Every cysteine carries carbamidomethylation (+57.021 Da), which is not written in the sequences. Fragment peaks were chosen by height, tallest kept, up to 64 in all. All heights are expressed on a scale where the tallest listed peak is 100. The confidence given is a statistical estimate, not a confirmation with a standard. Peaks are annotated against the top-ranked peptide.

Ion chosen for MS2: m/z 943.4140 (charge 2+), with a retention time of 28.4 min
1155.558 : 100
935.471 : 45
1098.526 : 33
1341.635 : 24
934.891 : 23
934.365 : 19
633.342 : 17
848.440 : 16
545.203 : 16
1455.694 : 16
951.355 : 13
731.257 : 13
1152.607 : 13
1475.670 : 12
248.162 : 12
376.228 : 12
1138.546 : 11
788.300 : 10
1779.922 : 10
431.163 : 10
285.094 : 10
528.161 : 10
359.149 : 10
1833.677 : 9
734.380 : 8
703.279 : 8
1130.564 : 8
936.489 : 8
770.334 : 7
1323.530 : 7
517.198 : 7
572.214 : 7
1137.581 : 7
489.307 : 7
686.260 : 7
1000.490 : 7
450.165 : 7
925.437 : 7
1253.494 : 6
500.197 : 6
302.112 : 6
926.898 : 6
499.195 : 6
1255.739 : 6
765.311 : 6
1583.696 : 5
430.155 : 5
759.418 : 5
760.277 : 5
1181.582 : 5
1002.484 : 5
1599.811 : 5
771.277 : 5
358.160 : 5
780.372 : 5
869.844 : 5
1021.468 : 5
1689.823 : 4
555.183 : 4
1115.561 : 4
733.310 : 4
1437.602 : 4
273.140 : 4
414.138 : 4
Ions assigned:
| m/z | ion |
|---|---|
| 248.16 | y2 +TK |
| 376.23 | y3 +Q |
| 489.31 | y4 +L |
| 633.34 | y6 +SG |
| 734.38 | y7 +T |
| 848.44 | y8 +N |
| 935.47 | y9 +S |
| 1098.53 | y10 +Y |
| 1155.56 | y11 +G |
| 1341.64 | y12 +W |
| 1455.69 | y13 +N |
| 302.11 | b2 +WD |
| 431.16 | b3 +E |
| 545.20 | b4 +N |
| 731.26 | b5 +W |
| 788.30 | b6 +G |
| 951.36 | b7 +Y |
| 1253.49 | b10 +SNT |
| 1137.58 | y11-H2O |
| 1138.55 | y11-NH3 |
| 528.16 | b4-NH3 |
| 771.28 | b6-NH3 |
| 934.37 | b7-NH3 |
| 1323.53 | b11-NH3 |
| 517.20 | a4 |
| 703.28 | a5 |
| 934.89 | p-NH3++ |
| 936.49 | y9 isotope |
First choice: WDENWGYSNTSGLQTK
Estimated confidence: almost certain, 99%
Alternatives: -
Mods: none
Molecular formula: C83H116N22O29
Monoisotopic mass: 1884.8279 Da
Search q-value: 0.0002

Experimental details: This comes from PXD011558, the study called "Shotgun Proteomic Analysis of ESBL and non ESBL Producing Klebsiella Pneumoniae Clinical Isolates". Taxonomy: Klebsiella pneumoniae subsp. pneumoniae KP5-1. For digestion, trypsin was used. Instrument for these spectra: TripleTOF 5600.